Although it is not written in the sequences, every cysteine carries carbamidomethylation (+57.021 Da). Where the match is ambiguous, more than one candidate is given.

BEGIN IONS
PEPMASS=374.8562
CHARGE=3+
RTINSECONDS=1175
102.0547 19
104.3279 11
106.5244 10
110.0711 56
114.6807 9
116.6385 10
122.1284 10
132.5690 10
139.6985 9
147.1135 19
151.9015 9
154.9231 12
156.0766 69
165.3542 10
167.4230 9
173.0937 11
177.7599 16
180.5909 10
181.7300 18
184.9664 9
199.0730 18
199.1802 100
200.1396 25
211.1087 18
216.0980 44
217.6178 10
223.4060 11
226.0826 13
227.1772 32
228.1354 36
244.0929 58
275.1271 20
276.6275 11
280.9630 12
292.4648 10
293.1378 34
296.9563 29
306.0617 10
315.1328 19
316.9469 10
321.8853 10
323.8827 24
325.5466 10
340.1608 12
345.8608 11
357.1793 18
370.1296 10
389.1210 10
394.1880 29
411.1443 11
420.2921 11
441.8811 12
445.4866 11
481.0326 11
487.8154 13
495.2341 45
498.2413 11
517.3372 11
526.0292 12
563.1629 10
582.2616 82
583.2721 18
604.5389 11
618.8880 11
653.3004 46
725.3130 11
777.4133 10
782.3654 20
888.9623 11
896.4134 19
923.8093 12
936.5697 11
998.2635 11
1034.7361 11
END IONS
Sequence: LLNEASTTHH, high, 99%
Molecular formula: C47H75N15O17
Monoisotopic mass: 1121.5465 Da
Precursor mass error: +0.2 ppm
Matched intensity: 41%
Observed mass: 1121.547 Da
Residues the ladder does not order: N3-E4
Peak assignments: 102.0547 -> imm(E) | 110.0711 -> imm(H) | 156.0766 -> y1 | 199.1802 -> a2 | 227.1772 -> b2 | 275.1271 -> y2-H2O | 293.1378 -> y2 | 315.1328 -> internal NEA | 340.1608 -> internal TTH | 357.1793 -> internal LNE | 394.1880 -> y3 | 495.2341 -> y4 | 582.2616 -> y5 | 653.3004 -> y6

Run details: The sample comes from Homo sapiens. Precursors were fragmented using HCD.